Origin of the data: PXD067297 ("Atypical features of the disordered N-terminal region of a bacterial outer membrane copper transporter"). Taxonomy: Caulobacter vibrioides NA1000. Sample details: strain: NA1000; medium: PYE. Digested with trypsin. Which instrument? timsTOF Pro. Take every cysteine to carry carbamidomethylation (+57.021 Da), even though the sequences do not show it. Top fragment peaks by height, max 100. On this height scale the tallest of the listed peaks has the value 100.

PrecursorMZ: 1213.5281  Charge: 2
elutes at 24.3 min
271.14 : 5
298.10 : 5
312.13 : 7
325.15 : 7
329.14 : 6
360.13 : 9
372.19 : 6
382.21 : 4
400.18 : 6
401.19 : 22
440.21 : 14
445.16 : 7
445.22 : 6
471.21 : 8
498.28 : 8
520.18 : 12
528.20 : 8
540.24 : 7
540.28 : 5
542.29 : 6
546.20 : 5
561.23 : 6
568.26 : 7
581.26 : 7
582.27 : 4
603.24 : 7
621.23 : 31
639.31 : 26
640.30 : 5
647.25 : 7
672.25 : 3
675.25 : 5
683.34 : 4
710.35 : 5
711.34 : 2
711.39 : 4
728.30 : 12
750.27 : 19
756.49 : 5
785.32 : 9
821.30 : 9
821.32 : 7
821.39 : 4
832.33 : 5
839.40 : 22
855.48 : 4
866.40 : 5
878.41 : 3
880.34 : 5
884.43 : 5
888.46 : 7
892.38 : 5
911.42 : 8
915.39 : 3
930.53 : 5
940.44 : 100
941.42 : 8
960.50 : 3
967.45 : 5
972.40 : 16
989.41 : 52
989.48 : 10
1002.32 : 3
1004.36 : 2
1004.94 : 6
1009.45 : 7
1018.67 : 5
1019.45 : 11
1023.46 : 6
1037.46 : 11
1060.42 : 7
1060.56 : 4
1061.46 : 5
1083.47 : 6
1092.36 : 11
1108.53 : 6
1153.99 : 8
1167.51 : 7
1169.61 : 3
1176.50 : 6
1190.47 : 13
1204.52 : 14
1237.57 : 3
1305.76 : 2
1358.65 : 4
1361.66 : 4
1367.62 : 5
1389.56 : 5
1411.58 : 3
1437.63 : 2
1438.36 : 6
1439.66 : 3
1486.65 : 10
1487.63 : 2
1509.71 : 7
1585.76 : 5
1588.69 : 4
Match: AGEAAPAAAETPAEEAPAAETEEGEG (99%)
Modified residues: none | Theoretical neutral mass: 2425.0405 Da | Mass error: +0.5 ppm | Bonds covered: 15 of 25 | Observed mass: 2425.042 Da | Residues whose order the peaks leave open: A1-A4, P6-A7, E15-A16, P17-A18, E22-G26
Peak annotations:
940.44 b11
989.41 y10
621.23 y6
639.31 b8
839.40 b10
750.27 y7
1204.52 p-H2O++
440.21 int PAAAE
520.18 y5
1486.65 y15
603.24 y6-H2O
568.26 b7
821.32 y8
400.18 b5
1108.53 b13
329.14 b4
372.19 a5
710.35 b9
540.28 a7
1389.56 y14
821.39 b10-H2O
1237.57 b14
1437.63 b16